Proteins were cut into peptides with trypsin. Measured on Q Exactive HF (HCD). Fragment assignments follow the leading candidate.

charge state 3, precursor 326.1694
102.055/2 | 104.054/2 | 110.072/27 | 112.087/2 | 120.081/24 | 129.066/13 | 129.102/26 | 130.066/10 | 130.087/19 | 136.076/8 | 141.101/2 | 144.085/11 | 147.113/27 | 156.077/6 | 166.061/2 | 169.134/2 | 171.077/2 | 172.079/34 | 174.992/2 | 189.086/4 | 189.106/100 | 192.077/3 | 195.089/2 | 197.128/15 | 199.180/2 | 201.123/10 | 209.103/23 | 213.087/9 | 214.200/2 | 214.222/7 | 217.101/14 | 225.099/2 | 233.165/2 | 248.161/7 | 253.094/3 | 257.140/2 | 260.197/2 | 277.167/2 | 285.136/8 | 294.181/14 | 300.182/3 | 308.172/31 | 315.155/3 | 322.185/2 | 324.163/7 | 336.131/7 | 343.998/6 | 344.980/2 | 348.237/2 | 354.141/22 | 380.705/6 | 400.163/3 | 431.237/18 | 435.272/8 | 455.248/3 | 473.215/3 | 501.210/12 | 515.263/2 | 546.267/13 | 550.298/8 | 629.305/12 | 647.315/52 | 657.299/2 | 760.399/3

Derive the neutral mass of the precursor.
Computed: 975.486 Da. Method: (m/z − 1.00728) × 3.

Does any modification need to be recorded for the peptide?
None.

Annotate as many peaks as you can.
* 147.113 = y1
* 294.181 = y2
* 647.315 = y5
* 324.163 = y5^2
* 760.399 = y6
* 380.705 = y6^2
* 217.101 = b2
* 431.237 = b4
* 546.267 = b5
* 129.102 = y1-H2O
* 130.087 = y1-NH3
* 629.305 = y5-H2O
* 315.155 = y5-H2O^2
* 189.106 = a2
* 225.099 = internal DH-CO
* 253.094 = internal DH
* 257.140 = internal HF-CO
* 285.136 = internal HF
* 336.131 = internal TDH-H2O
* 354.141 = internal TDH
* 400.163 = internal DHF
* 501.210 = internal TDHF
* 110.072 = imm H
* 120.081 = imm F

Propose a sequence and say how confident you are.
ICLTDHFK, probability 99%

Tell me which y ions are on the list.
y1, y2, y5 and y6.

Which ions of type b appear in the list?
b2, b4 and b5.

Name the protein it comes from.
Ubiquitin-fold modifier-conjugating enzyme 1 (Ufc1, Q9CR09), residues 115 to 122.